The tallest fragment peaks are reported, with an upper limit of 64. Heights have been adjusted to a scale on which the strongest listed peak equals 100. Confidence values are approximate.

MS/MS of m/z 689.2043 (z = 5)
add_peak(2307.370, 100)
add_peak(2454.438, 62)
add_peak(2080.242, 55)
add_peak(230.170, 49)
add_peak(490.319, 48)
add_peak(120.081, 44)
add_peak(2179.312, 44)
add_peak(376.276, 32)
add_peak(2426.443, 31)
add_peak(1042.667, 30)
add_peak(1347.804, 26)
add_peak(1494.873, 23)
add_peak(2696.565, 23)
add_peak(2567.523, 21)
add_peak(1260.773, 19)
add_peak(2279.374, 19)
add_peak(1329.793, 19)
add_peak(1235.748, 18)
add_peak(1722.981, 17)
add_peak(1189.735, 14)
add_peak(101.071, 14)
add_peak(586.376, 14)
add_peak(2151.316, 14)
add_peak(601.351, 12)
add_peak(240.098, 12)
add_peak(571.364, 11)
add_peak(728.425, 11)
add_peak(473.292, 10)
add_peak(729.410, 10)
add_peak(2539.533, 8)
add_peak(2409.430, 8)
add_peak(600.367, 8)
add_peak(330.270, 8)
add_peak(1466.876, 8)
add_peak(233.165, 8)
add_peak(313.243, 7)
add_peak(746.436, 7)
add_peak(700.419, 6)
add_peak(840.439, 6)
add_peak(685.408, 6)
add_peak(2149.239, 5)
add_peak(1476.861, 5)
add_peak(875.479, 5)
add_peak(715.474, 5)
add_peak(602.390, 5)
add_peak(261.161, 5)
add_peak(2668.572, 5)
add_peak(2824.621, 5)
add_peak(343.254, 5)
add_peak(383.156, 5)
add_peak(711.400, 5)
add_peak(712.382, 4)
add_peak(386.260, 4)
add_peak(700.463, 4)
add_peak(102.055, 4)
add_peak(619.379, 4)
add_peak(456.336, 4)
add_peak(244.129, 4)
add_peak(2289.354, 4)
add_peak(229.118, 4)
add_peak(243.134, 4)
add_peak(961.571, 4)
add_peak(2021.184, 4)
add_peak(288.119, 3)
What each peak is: 101.071 [immonium Q] | 102.055 [immonium E] | 120.081 [immonium F] | 229.118 [int(LN(deam))] | 230.170 [whole tag] | 233.165 [int(FI-CO)] | 243.134 [int(LE)] | 261.161 [int(FI)] | 343.254 [b1] | 376.276 [y1] | 456.336 [b2] | 473.292 [y2-NH3] | 490.319 [y2] | 571.364 [b3] | 586.376 [int(IDK(tmt))] | 600.367 [y3-H2O] | 601.351 [y3-NH3] | 619.379 [int(NK(tmt)F)] | 685.408 [b4] | 700.419 [int(LN(deam)NK(tmt))] | 728.425 [y4-H2O] | 729.410 [y4-NH3] | 746.436 [y4] | 875.479 [y5] | 1042.667 [b5] | 1189.735 [b6] | 1260.773 [b7] | 1329.793 [b8-H2O] | 1347.804 [b8] | 1466.876 [a9] | 1494.873 [b9] | 1722.981 [b11] | 2080.242 [b12] | 2151.316 [a13] | 2179.312 [b13] | 2279.374 [a14] | 2289.354 [b14-H2O] | 2307.370 [b14] | 2426.443 [a15] | 2454.438 [b15] | 2539.533 [a16] | 2567.523 [b16] | 2668.572 [a17] | 2696.565 [b17] | 2824.621 [b18]
Proposed sequence: (tmt)-LLN(deam)NK(tmt)FASFIDK(tmt)VQFLEQQNK(tmt)
Assignment confidence: strong
PTMs: a TMT 6/10/11-plex tag on the N-terminus, deamidation on N3, a TMT 6/10/11-plex tag on K5, a TMT 6/10/11-plex tag on K12 and a TMT 6/10/11-plex tag on K21 | Elemental formula: C148[13C]16H261N33[15N]4O42 | Explained intensity: 88% | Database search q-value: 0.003 | From protein: Keratin, type II cytoskeletal 4 (KRT4, P19013) | Position in protein: 143-163 | Organism: Homo sapiens | Residues whose order the peaks leave open: I10-D11

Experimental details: Sample: Homo sapiens. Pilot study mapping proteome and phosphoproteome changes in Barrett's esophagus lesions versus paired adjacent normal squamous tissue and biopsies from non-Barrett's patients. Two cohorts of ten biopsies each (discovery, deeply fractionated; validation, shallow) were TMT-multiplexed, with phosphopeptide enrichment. Conditions of this sample: material: esophageal biopsy; multiplexed: Barrett's esophagus, paired adjacent normal and non-Barrett's control biopsies. Protein digestion was performed with trypsin. What were the spectra measured on? Q Exactive HF-X. Fragment m/z values are singly charged equivalents where a charge could be assigned, and as recorded otherwise.